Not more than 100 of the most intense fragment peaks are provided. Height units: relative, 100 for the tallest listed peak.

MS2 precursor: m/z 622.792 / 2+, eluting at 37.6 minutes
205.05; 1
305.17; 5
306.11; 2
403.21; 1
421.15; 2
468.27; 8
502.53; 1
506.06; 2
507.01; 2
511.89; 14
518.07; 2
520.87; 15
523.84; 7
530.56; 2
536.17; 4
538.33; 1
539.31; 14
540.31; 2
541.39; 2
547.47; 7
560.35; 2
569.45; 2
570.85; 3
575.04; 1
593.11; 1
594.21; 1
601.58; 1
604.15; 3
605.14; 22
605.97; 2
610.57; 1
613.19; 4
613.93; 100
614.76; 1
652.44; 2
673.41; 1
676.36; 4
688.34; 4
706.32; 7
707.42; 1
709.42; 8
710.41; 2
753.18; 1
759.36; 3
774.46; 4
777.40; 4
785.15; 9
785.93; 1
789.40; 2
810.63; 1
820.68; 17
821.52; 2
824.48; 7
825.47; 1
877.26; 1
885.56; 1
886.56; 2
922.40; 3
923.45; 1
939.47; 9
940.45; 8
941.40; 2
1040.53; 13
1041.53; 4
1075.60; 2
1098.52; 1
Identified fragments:
y3	305.17
y4	468.27
y5	539.31
y7	709.42
y8	824.48
y9	939.47
y10	1040.53
y10^2	520.87
b5	536.17
b7	706.32
b8	777.40
b9	940.45
y10-H2O^2	511.89
b5-H2O	518.07
b7-H2O	688.34
b8-H2O	759.36
precursor-H2O^2	613.93
y5 13C	540.31
b7 13C	707.42
y7 13C	710.41
y8 13C	825.47
b9 13C	941.40
y10 13C	1041.53
Leading candidate: GFTDDGIAYGTK
Assignment confidence: high, 99%
Formula: C55H81N13O20; Theoretical neutral mass: 1243.5721 Da; Matched intensity: 64%

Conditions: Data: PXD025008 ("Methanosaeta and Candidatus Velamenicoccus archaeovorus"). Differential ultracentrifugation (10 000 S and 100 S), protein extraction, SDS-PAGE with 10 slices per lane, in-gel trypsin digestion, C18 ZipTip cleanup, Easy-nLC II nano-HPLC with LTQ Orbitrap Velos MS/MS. The sample: run type: fraction series; organism: Methanosaeta and Candidatus Velamenicoccus archaeovorus (enrichment culture); material: cells; medium: methanogenic medium with limonene as carbon source; extract: 10 000 S pellet (10kS cells); fraction: gel slice 02. Digested with trypsin. MS2 spectra: CID, acquired on LTQ Orbitrap Velos. Fragment m/z values are accurate only to about 0.5.